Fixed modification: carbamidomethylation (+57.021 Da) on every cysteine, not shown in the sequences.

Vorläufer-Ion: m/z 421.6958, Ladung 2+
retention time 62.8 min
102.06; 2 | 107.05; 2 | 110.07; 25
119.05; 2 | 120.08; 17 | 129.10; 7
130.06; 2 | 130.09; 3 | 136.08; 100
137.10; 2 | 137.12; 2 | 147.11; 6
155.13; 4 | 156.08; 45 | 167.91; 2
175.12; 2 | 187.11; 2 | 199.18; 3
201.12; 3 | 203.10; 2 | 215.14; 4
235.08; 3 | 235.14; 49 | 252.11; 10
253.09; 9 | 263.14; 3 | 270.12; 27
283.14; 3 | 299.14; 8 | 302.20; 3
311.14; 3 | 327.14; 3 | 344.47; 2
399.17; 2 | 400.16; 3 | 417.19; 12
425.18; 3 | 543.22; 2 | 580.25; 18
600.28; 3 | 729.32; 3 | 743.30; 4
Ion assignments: 156.08 is y1; 270.12 is y2; 417.19 is y3; 580.25 is y4; 743.30 is y5; 263.14 is b2; 252.11 is y2-H2O; 253.09 is y2-NH3; 399.17 is y3-H2O; 400.16 is y3-NH3; 235.14 is a2; 283.14 is internal YF-CO; 299.14 is internal YY-CO; 311.14 is internal YF; 327.14 is internal YY; 425.18 is internal YFN; 110.07 is imm H; 120.08 is imm F; 136.08 is imm Y
Proposed peptides:
* VYYFNH 98%
Molecular formula: C42H51N9O10
Monoisotopic mass: 841.3759 Da
Mass error: +1.4 ppm
Cleavages seen: 5 of 5
From protein: Peptidyl-prolyl cis-trans isomerase NIMA-interacting 1 (PIN1, Q13526)
Location: 22-27
Protein's organism: Homo sapiens
Measured neutral mass: 841.377 Da

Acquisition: Organism: Homo sapiens. Conditions of this sample: material: formalin-fixed paraffin-embedded tumor tissue; clinical group: diffuse large B-cell lymphoma; mixed: patient tumor and super-SILAC cell line standard; extract: tryptic peptides, strong anion exchange fractionation. Fragmentation | HCD.